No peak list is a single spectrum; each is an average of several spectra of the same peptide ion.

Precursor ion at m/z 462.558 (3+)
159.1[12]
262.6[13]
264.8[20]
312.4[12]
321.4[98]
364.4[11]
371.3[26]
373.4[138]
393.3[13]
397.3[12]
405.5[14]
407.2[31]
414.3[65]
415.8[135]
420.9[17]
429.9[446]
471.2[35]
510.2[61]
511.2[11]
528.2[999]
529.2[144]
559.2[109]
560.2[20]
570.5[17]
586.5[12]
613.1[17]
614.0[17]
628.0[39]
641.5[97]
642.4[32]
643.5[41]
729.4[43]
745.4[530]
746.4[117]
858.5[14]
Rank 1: RWSEWIGSHDL
Confidence in the match: almost certain
PTMs: none; Protein's organism: Schizosaccharomyces pombe; Residues whose order the peaks leave open: R1-E4, S8-D10
Assigned peaks:
264.8: y5++
321.4: y6++
373.4: b5++
414.3: y7++
429.9: b6++
471.2: y4+
510.2: y5-H2O+
511.2: y5-H2O+ M+1
528.2: y5+
529.2: y5+ M+1
559.2: b4+
560.2: b4+ M+1
628.0: b10++
641.5: y6+
642.4: y6+ M+1
745.4: b5+
746.4: b5+ M+1

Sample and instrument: The analysed material came from Schizosaccharomyces pombe. Fragmented by CID. Fragment m/z values are accurate only to about 0.5.